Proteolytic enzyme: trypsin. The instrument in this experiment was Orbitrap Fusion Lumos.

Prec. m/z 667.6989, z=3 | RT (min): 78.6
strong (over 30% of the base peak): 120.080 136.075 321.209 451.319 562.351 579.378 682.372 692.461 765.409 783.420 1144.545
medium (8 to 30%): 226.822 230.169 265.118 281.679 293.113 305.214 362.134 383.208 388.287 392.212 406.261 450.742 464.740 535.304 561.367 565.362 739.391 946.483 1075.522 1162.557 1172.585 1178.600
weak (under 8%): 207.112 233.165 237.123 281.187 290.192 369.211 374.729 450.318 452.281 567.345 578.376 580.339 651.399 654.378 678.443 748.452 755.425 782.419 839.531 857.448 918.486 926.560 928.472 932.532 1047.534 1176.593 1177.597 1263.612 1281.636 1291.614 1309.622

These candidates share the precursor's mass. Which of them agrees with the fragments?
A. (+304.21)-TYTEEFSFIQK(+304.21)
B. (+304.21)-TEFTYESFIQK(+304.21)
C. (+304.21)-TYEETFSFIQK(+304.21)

B
The matched b and y ions number 11 for A, 14 for B and 11 for C.

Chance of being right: 0.99
Identified fragments: imm F 120.080; imm Y 136.075; int(TY-CO) 237.123; int(TY) 265.118; y2-NH3(2+) 281.679; y2(2+) 290.192; int(YE) 293.113; cleaved tag 305.214; b1 406.261; y1 451.319; b2 535.304; y2-H2O 561.367; y2-NH3 562.351; y2 579.378; a3 654.378; b3 682.372; y3 692.461; a4 755.425; b4-H2O 765.409; b4 783.420; y4 839.531; a5 918.486; y5 926.560; b5-H2O 928.472; b5 946.483; a6 1047.534; b6 1075.522; b7-H2O 1144.545; b7 1162.557; a8 1281.636; b8-H2O 1291.614; b8 1309.622